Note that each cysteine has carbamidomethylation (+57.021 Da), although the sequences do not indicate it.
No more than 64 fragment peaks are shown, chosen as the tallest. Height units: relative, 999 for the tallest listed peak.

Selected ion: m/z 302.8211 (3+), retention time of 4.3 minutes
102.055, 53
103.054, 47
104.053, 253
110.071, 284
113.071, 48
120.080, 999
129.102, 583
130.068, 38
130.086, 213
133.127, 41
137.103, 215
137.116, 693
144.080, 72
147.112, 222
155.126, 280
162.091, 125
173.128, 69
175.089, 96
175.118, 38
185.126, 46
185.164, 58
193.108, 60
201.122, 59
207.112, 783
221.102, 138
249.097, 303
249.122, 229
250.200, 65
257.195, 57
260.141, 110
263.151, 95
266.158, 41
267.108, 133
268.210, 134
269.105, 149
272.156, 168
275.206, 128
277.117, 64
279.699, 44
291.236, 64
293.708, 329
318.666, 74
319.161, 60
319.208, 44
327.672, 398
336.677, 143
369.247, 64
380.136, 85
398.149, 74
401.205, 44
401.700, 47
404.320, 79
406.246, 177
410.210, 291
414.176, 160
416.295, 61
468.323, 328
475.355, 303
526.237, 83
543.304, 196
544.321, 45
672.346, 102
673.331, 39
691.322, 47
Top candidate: SFEHMKK (99%)
Mods: none; Molecular formula: C40H63N11O11S; Cleavages seen: 6 of 6; Protein match: Glucosamine 6-phosphate N-acetyltransferase (GNPNAT1, Q96EK6); Protein's organism: Homo sapiens
Labelled peaks:
102.06	imm E
104.05	imm M
110.07	imm H
120.08	imm F
129.10	y1-H2O
130.09	y1-NH3
147.11	y1
207.11	a2
249.10	internal EH-H2O
249.12	internal FE-CO
257.20	y2-H2O
260.14	internal MK
267.11	internal EH
269.11	internal HM
272.16	y4++
275.21	y2
277.12	internal FE
327.67	y5-H2O++
336.68	y5++
380.14	internal EHM-H2O
398.15	internal EHM
401.21	y6-H2O++
401.70	y6-NH3++
406.25	y3
410.21	y6++
414.18	internal FEH
526.24	internal EHMK
543.30	y4
672.35	y5

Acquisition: The sample is from Homo sapiens. Sample details: extract: whole proteome; method: triplex SILAC (light/medium/heavy), basic reversed-phase fractionation, Q Exactive; silac mix: light lenalidomide 1 uM, medium lenalidomide 10 uM, heavy DMSO; fraction: 14. Protease used: trypsin. MS/MS fragmentation: HCD.